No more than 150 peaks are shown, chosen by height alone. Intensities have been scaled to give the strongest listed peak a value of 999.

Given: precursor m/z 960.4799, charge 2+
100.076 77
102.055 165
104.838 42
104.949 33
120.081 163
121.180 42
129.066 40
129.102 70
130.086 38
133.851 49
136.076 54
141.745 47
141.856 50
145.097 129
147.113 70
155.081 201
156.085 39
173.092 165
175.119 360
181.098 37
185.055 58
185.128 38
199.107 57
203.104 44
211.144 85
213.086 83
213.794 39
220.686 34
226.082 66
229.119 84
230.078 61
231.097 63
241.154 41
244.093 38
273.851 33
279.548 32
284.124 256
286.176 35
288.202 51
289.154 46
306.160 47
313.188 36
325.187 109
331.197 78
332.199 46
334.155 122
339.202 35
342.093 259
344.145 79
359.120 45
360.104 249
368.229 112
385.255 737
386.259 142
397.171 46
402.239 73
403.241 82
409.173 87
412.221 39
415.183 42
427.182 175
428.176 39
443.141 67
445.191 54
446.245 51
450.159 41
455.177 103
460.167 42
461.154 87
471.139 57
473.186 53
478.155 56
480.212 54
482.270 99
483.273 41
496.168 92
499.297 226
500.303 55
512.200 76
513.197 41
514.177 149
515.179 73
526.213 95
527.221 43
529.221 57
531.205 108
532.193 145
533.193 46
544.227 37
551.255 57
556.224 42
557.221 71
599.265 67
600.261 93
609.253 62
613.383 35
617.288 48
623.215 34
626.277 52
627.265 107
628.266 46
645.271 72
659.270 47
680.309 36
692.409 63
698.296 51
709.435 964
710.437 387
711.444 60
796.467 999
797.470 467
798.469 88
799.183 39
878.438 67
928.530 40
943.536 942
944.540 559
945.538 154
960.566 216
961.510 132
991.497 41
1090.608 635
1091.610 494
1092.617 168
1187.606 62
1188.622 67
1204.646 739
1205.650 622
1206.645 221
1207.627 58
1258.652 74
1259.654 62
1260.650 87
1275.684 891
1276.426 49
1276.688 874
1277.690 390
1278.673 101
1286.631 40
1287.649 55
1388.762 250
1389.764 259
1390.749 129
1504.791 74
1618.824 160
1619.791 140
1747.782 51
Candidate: ATEN(deam)DIANFFSPLNPIR
Est. probability: 0.95
Modified residues: deamidation on N4; Backbone bonds with an ion: 13 of 16; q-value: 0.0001; Protein: Heterogeneous nuclear ribonucleoprotein H3 (HNRNPH3, P31942); Precursor neutral mass: 1918.945 Da; Stretches of unproven order: A1-T2, N4-D5, P12-L13
Annotation: 175.12 (y1), 288.20 (y2), 385.26 (y3), 499.30 (y4), 709.44 (y6), 796.47 (y7), 943.54 (y8), 1090.61 (y9), 1204.65 (y10), 1275.68 (y11), 1388.76 (y12), 1618.82 (y14), 173.09 (b2), 532.19 (b5), 645.27 (b6), 368.23 (y3-NH3), 482.27 (y4-NH3), 692.41 (y6-NH3), 1258.65 (y11-NH3), 155.08 (b2-H2O), 284.12 (b3-H2O), 514.18 (b5-H2O), 627.27 (b6-H2O), 698.30 (b7-H2O), 145.10 (a2), 185.13 (int IA), 203.10 (int TE-CO), 211.14 (int PL), 213.09 (int TE-H2O), 229.12 (int DI), 231.10 (int TE), 325.19 (int PLN), 342.09 (int EN(deam)D-H2O), 344.15 (int N(deam)DI), 360.10 (int EN(deam)D), 412.22 (int SPLN), 415.18 (int N(deam)DIA), 461.15 (int TEN(deam)D), 473.19 (int EN(deam)DI), 102.06 (Imm-E), 120.08 (Imm-F), 156.09 (b2-H2O isotope), 386.26 (y3 isotope), 483.27 (y4-NH3 isotope), 500.30 (y4 isotope), 515.18 (b5-H2O isotope), 533.19 (b5 isotope), 628.27 (b6-H2O isotope), 710.44 (y6 isotope), 711.44 (y6 2nd isotope), 797.47 (y7 isotope), 798.47 (y7 2nd isotope), 944.54 (y8 isotope), 945.54 (y8 2nd isotope), 1091.61 (y9 isotope), 1092.62 (y9 2nd isotope), 1205.65 (y10 isotope), 1206.65 (y10 2nd isotope), 1259.65 (y11-NH3 isotope), 1260.65 (y11-NH3 2nd isotope), 1276.69 (y11 isotope), 1277.69 (y11 2nd isotope), 1389.76 (y12 isotope)

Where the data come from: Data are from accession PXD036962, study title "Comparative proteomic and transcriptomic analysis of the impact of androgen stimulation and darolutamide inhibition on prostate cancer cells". The sample comes from Homo sapiens. Experimental condition: strain: VCaP; material: prostate cancer cell line. For digestion, trypsin was used. Tandem mass spectra were obtained on Q Exactive Plus by means of HCD fragmentation.